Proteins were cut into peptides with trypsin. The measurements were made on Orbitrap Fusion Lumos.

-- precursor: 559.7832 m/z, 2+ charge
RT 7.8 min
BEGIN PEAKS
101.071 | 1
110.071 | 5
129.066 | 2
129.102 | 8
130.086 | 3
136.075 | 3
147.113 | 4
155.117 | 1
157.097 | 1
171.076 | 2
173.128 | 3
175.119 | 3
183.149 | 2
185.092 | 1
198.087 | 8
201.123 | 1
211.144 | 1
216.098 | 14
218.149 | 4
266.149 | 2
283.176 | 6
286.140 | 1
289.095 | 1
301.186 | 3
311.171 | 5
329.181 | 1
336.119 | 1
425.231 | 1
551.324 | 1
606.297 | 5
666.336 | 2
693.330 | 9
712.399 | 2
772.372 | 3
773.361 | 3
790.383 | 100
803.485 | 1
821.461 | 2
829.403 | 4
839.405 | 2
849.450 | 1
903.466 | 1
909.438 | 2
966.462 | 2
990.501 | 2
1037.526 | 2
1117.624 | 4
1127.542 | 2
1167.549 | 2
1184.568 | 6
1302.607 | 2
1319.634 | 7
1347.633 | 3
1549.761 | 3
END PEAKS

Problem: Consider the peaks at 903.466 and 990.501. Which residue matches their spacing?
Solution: They sit 87.035 apart, and that matches serine (S) (residue mass 87.032).

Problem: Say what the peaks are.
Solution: a_2 at 101.071, b_2 at 129.066, internal PS-CO at 157.097, internal SL-CO at 173.128, y_1 at 175.119, internal LP-CO at 183.149, internal PS at 185.092, b_3-H2O at 198.087, internal SL at 201.123, internal LP at 211.144, b_3 at 216.098, a_4 at 301.186, b_4-H2O at 311.171, b_4 at 329.181, y_5 at 606.297, y_6 at 693.330, y_7-H2O at 772.372, y_7-NH3 at 773.361, y_7 at 790.383, y_8 at 903.466, y_9 at 990.501

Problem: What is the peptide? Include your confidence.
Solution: GASLPSSASWR
Chance of being right: 0.99
Next best: -
Probable second peptide in the scan: KGDLLNAHYDGYLAK [z=3] - y_1 at 147.113, y_2 at 218.149, b_7 at 712.399, y_7 at 829.403, b_8 at 849.450, y_8 at 966.462, b_10 at 1127.542, b_11 at 1184.568, b_12 at 1347.633, y_14 at 1549.761